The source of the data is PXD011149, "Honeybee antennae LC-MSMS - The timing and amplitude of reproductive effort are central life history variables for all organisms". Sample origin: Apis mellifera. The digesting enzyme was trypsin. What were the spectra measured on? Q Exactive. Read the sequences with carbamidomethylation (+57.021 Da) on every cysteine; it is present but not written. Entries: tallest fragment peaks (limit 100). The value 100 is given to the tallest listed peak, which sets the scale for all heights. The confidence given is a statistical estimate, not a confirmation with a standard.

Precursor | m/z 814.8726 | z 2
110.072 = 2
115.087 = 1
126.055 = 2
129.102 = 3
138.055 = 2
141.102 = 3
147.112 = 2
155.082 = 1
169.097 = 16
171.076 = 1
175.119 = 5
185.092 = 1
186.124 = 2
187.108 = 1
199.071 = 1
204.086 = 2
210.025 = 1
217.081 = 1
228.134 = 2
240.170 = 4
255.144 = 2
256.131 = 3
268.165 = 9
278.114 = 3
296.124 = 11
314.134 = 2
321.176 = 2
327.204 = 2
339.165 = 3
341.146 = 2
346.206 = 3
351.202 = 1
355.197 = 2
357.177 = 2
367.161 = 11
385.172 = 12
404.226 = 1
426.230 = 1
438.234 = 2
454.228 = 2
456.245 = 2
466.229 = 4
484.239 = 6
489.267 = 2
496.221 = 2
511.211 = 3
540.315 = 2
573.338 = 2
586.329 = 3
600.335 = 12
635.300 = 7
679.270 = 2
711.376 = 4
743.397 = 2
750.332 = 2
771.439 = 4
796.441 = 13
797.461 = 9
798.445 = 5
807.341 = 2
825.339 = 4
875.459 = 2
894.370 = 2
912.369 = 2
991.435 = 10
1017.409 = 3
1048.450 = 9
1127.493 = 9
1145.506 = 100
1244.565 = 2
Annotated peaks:
m/z 129.102: y1-18
m/z 141.102: internal PA-28
m/z 147.112: y1
m/z 155.082: internal PG
m/z 169.097: internal PA
m/z 185.092: internal SP
m/z 199.071: b2-18
m/z 217.081: b2
m/z 256.131: internal SPA
m/z 268.165: internal PAV
m/z 296.124: b3-18
m/z 314.134: b3
m/z 321.176: y3
m/z 339.165: internal PGPS
m/z 351.202: internal VPGP
m/z 355.197: internal SPAV
m/z 357.177: a4
m/z 367.161: b4-18
m/z 385.172: b4
m/z 456.245: a5
m/z 466.229: b5-18
m/z 484.239: b5
m/z 496.221: y10^2+
m/z 511.211: internal PGPSGD
m/z 635.300: y6
m/z 750.332: y7
m/z 807.341: y8
m/z 894.370: y9
m/z 991.435: y10
m/z 1048.450: y11
m/z 1127.493: y12-18
m/z 1145.506: y12
m/z 1244.565: y13
Best match: ESPAVPGPSGDNAESSK, confident
PTMs: none
Theoretical neutral mass: 1627.7326 Da
Mass error: -1.2 ppm
Matched intensity: 69%
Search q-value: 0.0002
From protein: Nuclear migration protein nudC (LOC408304, A0A7M7TEQ7)
Protein positions: 129-145
Measured neutral mass: 1627.731 Da
Order not fixed by the main ion series: E1-S2, N12-E14